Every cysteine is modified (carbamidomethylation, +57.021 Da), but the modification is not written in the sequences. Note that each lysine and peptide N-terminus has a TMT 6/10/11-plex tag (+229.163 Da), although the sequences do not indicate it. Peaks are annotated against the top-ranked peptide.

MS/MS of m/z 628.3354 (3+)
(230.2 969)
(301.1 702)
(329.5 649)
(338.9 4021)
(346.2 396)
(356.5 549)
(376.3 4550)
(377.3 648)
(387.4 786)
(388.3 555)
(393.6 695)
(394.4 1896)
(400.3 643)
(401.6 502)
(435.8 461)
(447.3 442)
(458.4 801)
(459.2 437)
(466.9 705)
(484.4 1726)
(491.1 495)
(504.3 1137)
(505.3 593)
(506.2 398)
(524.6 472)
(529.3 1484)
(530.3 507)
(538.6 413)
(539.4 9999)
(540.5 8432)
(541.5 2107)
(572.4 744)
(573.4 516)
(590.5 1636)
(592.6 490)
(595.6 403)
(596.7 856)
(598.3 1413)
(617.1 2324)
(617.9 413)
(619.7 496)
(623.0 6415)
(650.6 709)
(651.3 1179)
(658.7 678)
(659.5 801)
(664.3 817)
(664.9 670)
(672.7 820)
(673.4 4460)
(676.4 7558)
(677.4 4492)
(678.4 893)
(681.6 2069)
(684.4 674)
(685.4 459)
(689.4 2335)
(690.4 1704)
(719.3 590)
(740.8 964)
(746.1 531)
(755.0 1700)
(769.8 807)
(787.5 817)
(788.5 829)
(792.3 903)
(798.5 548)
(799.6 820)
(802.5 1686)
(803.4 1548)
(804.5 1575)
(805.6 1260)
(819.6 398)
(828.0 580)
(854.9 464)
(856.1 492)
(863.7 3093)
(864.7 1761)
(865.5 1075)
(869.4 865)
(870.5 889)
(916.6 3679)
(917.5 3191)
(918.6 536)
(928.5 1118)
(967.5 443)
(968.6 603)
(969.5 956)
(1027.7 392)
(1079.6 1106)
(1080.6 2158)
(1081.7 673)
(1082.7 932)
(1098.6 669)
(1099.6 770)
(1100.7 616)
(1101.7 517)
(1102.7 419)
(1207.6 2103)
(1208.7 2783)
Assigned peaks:
y2 539.4
y3 676.4
y1 376.3
y3²⁺ 338.9
b6 916.6
b4 689.4
b8 1207.6
y5²⁺ 484.4
b5 802.5
y4 804.5
b3 529.3
y7²⁺ 598.3
b7 1079.6
y10²⁺ 792.3
b9²⁺ 672.7
y4-NH3 787.5
b1 301.1
y1 M+1 377.3
b2 400.3
b3 M+1 530.3
y5 967.5
Match: AVECLNYQHYK, 0.99
Monoisotopic mass: 1881.9813 Da; Precursor error: +1.6 ppm; Protein match: Heterogeneous nuclear ribonucleoprotein K (HNRNPK, P61978); Taxon: Homo sapiens; Precursor neutral mass: 1881.984 Da; Residues whose order the peaks leave open: none

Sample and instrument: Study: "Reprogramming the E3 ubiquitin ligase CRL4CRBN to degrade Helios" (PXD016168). Source organism: Homo sapiens. enzyme=trypsin. Note that the data were acquired on Orbitrap Fusion Lumos with CID fragmentation. Low-resolution MS/MS; allow 0.5 m/z on fragment masses.